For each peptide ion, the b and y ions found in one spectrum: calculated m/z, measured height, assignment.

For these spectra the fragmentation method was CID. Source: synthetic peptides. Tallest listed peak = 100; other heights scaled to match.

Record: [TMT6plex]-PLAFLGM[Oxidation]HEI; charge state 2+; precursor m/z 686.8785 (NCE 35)
398.203/7 "y3"
440.307/3 "b2"
511.344/8 "b3"
556.810/24 "b8++"
602.260/7 "y5"
621.331/100 "b9++"
658.413/22 "b4"
715.344/3 "y6"
771.497/12 "b5"
828.518/8 "b6"
862.413/3 "y7"
933.450/2 "y8"
975.553/22 "b7"
1112.612/3 "b8"

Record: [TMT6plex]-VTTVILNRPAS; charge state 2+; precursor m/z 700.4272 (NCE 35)
274.140/6 "y3"
329.239/27 "b1"
430.286/17 "b2"
531.334/21 "b3"
544.284/10 "y5"
563.861/100 "b8++"
612.387/18 "b9++"
630.402/44 "b4"
647.906/47 "b10++"
657.368/63 "y6"
743.486/58 "b5"
770.452/30 "y7"
856.570/27 "b6"
869.520/17 "y8"
970.568/38 "y9"
1071.616/77 "y10"
1126.715/3 "b8"

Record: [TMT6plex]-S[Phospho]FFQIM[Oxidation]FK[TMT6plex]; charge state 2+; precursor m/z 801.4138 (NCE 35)
376.276/42 "y1"
392.235/2 "y4++"
397.169/27 "b1"
456.265/4 "y5++"
523.344/42 "y2"
529.799/1 "y6++"
544.237/5 "b2"
603.333/2 "y7++"
670.380/47 "y3"
691.305/34 "b3"
783.464/100 "y4"
819.364/30 "b4"
911.522/28 "y5"
932.448/39 "b5"
1058.591/26 "y6"
1079.483/16 "b6"
1205.659/35 "y7"
1226.552/11 "b7"

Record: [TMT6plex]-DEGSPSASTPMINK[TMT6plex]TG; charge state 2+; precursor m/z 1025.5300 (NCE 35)
345.197/15 "b1"
474.240/18 "b2"
531.261/14 "b3"
534.345/8 "y3"
545.810/2 "y8++"
589.326/2 "y9++"
618.293/44 "b4"
648.388/28 "y4"
715.346/3 "b5"
716.887/3 "y12++"
760.403/2 "y13++"
761.472/16 "y5"
788.914/1 "y14++"
802.378/15 "b6"
853.435/7 "y15++"
873.415/20 "b7"
892.512/5 "y6"
937.490/51 "b14++"
960.447/27 "b8"
988.014/35 "b15++"
989.565/100 "y7"
1061.495/27 "b9"
1090.613/21 "y8"
1158.548/2 "b10"
1177.645/31 "y9"
1248.682/16 "y10"
1289.588/15 "b11"
1335.714/6 "y11"
1402.672/14 "b12"
1432.767/66 "y12"
1516.715/7 "b13"
1519.799/7 "y13"
1576.820/14 "y14"
1705.863/9 "y15"

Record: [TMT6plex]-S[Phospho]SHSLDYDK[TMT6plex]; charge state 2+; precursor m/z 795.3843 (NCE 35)
376.276/89 "y1"
397.169/10 "b1"
484.201/2 "b2"
491.303/8 "y2"
550.237/1 "b7++"
607.750/3 "b8++"
621.260/8 "b3"
654.366/100 "y3"
708.292/2 "b4"
769.393/20 "y4"
821.376/3 "b5"
882.477/14 "y5"
936.403/54 "b6"
969.509/20 "y6"
1099.466/6 "b7"
1106.568/12 "y7"
1193.600/21 "y8"
1214.493/37 "b8"

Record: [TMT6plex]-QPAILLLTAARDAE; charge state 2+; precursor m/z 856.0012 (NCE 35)
358.229/48 "b1"
455.282/2 "b2"
490.226/3 "y4"
526.319/11 "b3"
561.263/4 "y5"
593.346/1 "y11++"
632.300/6 "y6"
639.403/17 "b4"
677.390/4 "y13++"
689.443/15 "b11++"
733.348/16 "y7"
746.956/55 "b12++"
752.487/23 "b5"
782.475/33 "b13++"
846.432/11 "y8"
865.571/11 "b6"
959.516/14 "y9"
978.655/10 "b7"
1072.600/19 "y10"
1079.703/5 "b8"
1150.740/2 "b9"
1185.684/6 "y11"
1221.777/2 "b10"
1256.721/4 "y12"
1353.774/100 "y13"

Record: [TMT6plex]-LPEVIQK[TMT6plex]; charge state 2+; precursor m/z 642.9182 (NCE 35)
343.254/40 "b1"
376.276/9 "y1"
440.307/1 "b2"
471.795/6 "y6++"
504.334/11 "y2"
569.350/9 "b3"
617.418/12 "y3"
668.418/7 "b4"
716.487/11 "y4"
781.502/5 "b5"
845.529/2 "y5"
909.561/4 "b6"
942.582/100 "y6"

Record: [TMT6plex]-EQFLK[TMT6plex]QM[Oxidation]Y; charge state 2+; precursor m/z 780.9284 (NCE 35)
329.117/2 "y2"
359.213/34 "b1"
457.175/2 "y3"
487.271/26 "b2"
552.845/41 "b5++"
616.874/88 "b6++"
634.340/33 "b3"
690.391/100 "b7++"
747.424/36 "b4"
814.433/25 "y4"
927.517/19 "y5"
1074.586/18 "y6"
1104.682/23 "b5"
1202.644/19 "y7"
1232.740/6 "b6"

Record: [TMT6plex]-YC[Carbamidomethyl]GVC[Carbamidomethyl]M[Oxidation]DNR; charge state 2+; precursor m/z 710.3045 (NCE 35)
289.162/100 "y2"
610.286/14 "b3"
869.385/14 "b5"
1131.447/71 "b7"

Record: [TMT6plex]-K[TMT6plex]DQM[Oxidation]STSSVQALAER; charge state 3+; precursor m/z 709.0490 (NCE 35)
351.731/46 "b2++"
415.760/4 "b3++"
489.278/2 "b4++"
559.320/4 "y5"
583.318/2 "b6++"
670.350/4 "b8++"
687.378/100 "y6"
719.884/2 "b9++"
783.914/5 "b10++"
786.447/2 "y7"
819.432/7 "b11++"
873.479/4 "y8"
875.974/4 "b12++"
911.493/4 "b13++"
960.511/5 "y9"
976.014/5 "b14++"
977.549/2 "b4"
1061.559/4 "y10"
1148.591/4 "y11"
1423.685/4 "y13"

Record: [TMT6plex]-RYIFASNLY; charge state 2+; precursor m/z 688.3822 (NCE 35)
295.165/3 "y2"
386.271/3 "b1"
405.247/2 "b4++"
440.766/5 "b5++"
484.282/6 "b6++"
541.303/66 "b7++"
549.335/1 "b2"
597.845/100 "b8++"
662.419/7 "b3"
809.487/6 "b4"
880.524/7 "b5"
967.556/4 "b6"
1081.599/18 "b7"
1194.683/3 "b8"

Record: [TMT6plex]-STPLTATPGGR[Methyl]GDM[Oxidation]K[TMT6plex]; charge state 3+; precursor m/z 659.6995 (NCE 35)
418.250/1 "b2"
523.311/2 "y2"
638.338/100 "y3"
727.894/5 "b13++"
780.424/2 "y13++"
800.472/1 "b6"
901.519/2 "b7"

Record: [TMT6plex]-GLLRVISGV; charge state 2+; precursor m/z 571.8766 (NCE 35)
175.108/5 "y2"
262.140/13 "y3"
287.192/12 "b1"
315.700/4 "y6++"
335.234/56 "b4++"
372.242/8 "y7++"
375.224/4 "y4"
384.768/26 "b5++"
400.276/26 "b2"
441.310/37 "b6++"
474.292/2 "y5"
484.826/47 "b7++"
513.360/100 "b3"
630.393/10 "y6"
669.461/4 "b4"
743.477/27 "y7"
768.529/4 "b5"
856.561/15 "y8"
881.613/10 "b6"
968.645/8 "b7"
1025.667/5 "b8"